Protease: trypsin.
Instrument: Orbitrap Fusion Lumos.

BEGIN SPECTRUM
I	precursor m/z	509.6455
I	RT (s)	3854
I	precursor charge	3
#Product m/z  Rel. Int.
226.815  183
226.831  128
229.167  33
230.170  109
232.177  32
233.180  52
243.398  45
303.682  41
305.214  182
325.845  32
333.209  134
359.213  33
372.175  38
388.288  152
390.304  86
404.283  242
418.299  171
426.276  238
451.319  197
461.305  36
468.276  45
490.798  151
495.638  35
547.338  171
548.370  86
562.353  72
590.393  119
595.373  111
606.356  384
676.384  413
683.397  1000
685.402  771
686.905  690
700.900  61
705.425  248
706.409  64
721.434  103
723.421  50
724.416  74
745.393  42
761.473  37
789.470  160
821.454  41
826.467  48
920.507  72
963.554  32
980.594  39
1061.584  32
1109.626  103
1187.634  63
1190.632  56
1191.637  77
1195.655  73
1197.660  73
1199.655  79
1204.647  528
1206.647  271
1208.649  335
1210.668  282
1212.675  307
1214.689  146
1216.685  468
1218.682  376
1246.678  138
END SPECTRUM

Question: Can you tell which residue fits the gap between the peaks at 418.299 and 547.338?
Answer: The residue matching the gap of 129.039 is glutamate (E), residue mass 129.043.

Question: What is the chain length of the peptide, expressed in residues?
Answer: It has 7 residues.

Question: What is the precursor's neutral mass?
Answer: M = (m/z − 1.00728) × 3 = 1525.915 Da.

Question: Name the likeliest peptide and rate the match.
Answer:
1. [TMTpro]-IEELMK[TMTpro]R | 0.95

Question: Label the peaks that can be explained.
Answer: {"426.276": "y4++", "980.594": "y5", "490.798": "y5++", "1109.626": "y6", "418.299": "b1", "547.338": "b2", "676.384": "b3", "789.470": "b4", "920.507": "b5", "590.393": "y2-NH3", "721.434": "y3-NH3", "963.554": "y5-NH3", "390.304": "a1", "761.473": "a4", "305.214": "tag ion"}

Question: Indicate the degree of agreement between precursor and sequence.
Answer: By calculation the m/z is 509.6455, which means an error of 0.0 ppm.